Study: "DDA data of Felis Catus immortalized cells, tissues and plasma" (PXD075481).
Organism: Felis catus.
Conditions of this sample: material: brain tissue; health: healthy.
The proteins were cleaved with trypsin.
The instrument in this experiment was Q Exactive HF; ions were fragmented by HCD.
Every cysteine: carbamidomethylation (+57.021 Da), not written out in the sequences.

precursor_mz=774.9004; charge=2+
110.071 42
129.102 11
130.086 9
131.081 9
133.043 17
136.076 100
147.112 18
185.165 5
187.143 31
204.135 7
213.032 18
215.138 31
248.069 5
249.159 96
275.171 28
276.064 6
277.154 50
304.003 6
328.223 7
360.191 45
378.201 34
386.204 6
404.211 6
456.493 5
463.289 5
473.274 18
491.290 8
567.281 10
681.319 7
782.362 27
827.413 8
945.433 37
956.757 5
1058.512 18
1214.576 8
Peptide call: YITLIYTNYEAGK (prob. 0.99)
Modified residues: none
Elemental formula: C73H109N15O22
Calculated mass: 1547.7872 Da
Precursor mass error: -0.6 ppm
Explained intensity: 82%
Protein's organism: Felis catus
Precursor neutral mass: 1547.786 Da
Fragment annotation: 147.112 -> y1 | 204.135 -> y2 | 275.171 -> y3 | 404.211 -> y4 | 567.281 -> y5 | 681.319 -> y6 | 782.362 -> y7 | 945.433 -> y8 | 1058.512 -> y9 | 277.154 -> b2 | 378.201 -> b3 | 491.290 -> b4 | 129.102 -> y1-H2O | 130.086 -> y1-NH3 | 386.204 -> y4-H2O | 360.191 -> b3-H2O | 473.274 -> b4-H2O | 249.159 -> a2 | 463.289 -> a4 | 187.143 -> internal-IT-CO | 215.138 -> internal-IT | 328.223 -> internal-ITL | 136.076 -> imm(Y)